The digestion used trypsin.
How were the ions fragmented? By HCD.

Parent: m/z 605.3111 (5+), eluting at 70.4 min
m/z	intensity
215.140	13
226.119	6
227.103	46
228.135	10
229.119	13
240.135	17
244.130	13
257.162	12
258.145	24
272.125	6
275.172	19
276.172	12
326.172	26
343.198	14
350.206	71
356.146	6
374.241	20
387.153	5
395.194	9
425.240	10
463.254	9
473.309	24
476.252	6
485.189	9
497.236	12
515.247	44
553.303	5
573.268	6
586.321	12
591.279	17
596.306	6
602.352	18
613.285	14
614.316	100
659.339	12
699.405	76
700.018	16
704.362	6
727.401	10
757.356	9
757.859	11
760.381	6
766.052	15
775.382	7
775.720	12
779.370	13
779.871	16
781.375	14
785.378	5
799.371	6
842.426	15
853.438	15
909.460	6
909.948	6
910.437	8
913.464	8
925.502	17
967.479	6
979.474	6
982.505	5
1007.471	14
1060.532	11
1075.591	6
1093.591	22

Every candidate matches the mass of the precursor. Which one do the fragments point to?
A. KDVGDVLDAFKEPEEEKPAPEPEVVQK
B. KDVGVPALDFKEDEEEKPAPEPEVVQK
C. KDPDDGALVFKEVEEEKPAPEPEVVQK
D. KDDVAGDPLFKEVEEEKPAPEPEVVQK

A, KDVGDVLDAFKEPEEEKPAPEPEVVQK.

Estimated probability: 99%
Peaks accounted for: 275.17 y2 +QK | 374.24 y3 +V | 473.31 y4 +V | 602.35 y5 +E | 699.41 y6 +P | 350.21 y6^2 | 925.50 y8 +PE | 463.25 y8^2 | 1093.59 y10 +PA | 853.44 y15^2 | 766.05 y20^3 | 244.13 b2 +KD | 343.20 b3 +V | 515.25 b5 +GD | 614.32 b6 +V | 727.40 b7 +L | 842.43 b8 +D | 913.46 b9 +A | 1060.53 b10 +F | 659.34 b12^2 +KE | 700.02 b19^3 | 775.38 b21^3 +PE | 257.16 y2-H2O | 258.15 y2-NH3 | 226.12 b2-H2O | 227.10 b2-NH3 | 326.17 b3-NH3 | 497.24 b5-H2O | 596.31 b6-H2O | 586.32 a6 | 228.14 int VQ | 229.12 int LD | 272.13 int DVG | 276.17 int FK | 356.15 int EPE | 387.15 int DVGD | 395.19 int PAPE | 425.24 int PEVV | 476.25 int AFKE | 485.19 int EPEE | 553.30 int PEVVQ | 613.29 int PEEEK | 775.72 b21^3+i